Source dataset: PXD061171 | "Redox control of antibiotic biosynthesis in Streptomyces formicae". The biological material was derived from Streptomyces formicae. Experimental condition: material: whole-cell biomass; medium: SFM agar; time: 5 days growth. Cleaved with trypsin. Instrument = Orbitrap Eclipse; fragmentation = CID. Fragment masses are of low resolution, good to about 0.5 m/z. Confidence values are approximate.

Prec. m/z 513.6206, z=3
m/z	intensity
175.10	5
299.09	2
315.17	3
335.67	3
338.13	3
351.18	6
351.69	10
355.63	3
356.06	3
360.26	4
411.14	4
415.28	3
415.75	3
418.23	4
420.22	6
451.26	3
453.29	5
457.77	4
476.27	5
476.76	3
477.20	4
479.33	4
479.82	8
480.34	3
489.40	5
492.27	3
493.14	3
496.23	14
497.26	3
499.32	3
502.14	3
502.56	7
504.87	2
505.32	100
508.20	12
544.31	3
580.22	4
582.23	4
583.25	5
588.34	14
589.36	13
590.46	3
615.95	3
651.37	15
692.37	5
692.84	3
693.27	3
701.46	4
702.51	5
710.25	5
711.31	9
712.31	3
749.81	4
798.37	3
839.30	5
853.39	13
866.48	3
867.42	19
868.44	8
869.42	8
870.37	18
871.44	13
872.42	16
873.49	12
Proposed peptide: [+304.2071]-IVALQQEDYR
Confidence in the match: probable
Calculated mass: 1537.8425 Da | Precursor mass error: -1.6 ppm | Share of listed intensity explained: 11% | Bond coverage: 8 of 9 | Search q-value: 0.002 | Species: Streptomyces formicae | Neutral mass: 1537.840 Da | Stretches of unproven order: V2-A3
Interpreted peaks:
588.34: b3
710.25: y5
476.27: y7(2+)
453.29: y3
489.40: a2
175.10: y1
582.23: y4
701.46: b4
418.23: b1
338.13: y2